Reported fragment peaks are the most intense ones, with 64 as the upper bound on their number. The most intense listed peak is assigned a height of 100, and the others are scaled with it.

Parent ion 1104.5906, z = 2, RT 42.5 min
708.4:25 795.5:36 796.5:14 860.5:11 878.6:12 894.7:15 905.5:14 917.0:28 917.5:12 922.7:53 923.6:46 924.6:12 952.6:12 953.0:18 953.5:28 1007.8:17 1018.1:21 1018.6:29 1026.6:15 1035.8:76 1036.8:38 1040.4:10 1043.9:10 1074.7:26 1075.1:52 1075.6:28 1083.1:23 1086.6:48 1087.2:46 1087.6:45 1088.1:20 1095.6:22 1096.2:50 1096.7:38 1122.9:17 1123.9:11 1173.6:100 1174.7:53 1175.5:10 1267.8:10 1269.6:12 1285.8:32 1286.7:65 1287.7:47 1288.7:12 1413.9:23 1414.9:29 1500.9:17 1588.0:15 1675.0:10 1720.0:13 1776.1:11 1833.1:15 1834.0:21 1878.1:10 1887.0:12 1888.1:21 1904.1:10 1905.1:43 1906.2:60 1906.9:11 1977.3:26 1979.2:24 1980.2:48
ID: [TMTpro]-ANK[TMTpro]ISYQSSSTEER, confident, 99%
Mods: a TMTpro tag on the N-terminus and a TMTpro tag on K3 | Chemical formula: C81[13C]14H156N22[15N]4O33 | Calculated monoisotopic mass: 2207.1679 Da | Precursor mass error: -0.6 ppm | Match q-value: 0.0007 | Precursor neutral mass: 2207.167 Da | Order not shown by the fragments: N2-K3, E13-R14
Peak assignments:
708.4 25 y_6
795.5 36 y_7
796.5 14 y_7+i
860.5 11 ?
878.6 12 ?
894.7 15 a_3
905.5 14 y_8-H2O
917.0 28 y_13²⁺
917.5 12 ?
922.7 53 b_3
923.6 46 ?
924.6 12 ?
952.6 12 ?
953.0 18 ?
953.5 28 ?
1007.8 17 a_4
1018.1 21 ?
1018.6 29 ?
1026.6 15 ?
1035.8 76 b_4
1036.8 38 b_4+i
1040.4 10 ?
1043.9 10 ?
1074.7 26 ?
1075.1 52 ?
1075.6 28 ?
1083.1 23 ?
1086.6 48 y_9
1087.2 46 ?
1087.6 45 ?
1088.1 20 ?
1095.6 22 precursor-H2O²⁺
1096.2 50 ?
1096.7 38 ?
1122.9 17 b_5
1123.9 11 b_5+i
1173.6 100 y_10
1174.7 53 y_10+i
1175.5 10 ?
1267.8 10 b_6-H2O
1269.6 12 ?
1285.8 32 b_6
1286.7 65 y_11
1287.7 47 y_11+i
1288.7 12 ?
1413.9 23 b_7
1414.9 29 ?
1500.9 17 b_8
1588.0 15 b_9
1675.0 10 b_10
1720.0 13 ?
1776.1 11 b_11
1833.1 15 y_13
1834.0 21 y_13+i
1878.1 10 ?
1887.0 12 ?
1888.1 21 b_12-NH3
1904.1 10 ?
1905.1 43 b_12
1906.2 60 b_12+i
1906.9 11 ?
1977.3 26 ?
1979.2 24 ?
1980.2 48 ?

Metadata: The material is from Macaca mulatta. Conditions of this sample: run type: fraction series; material: seminal fluid; mixed conditions: pre-THC, moderate THC, heavy THC and post-discontinuation samples plus pooled reference. Proteins were subjected to digestion with trypsin. Instrument = Orbitrap Fusion. Expect fragment mass errors of up to 0.5 m/z.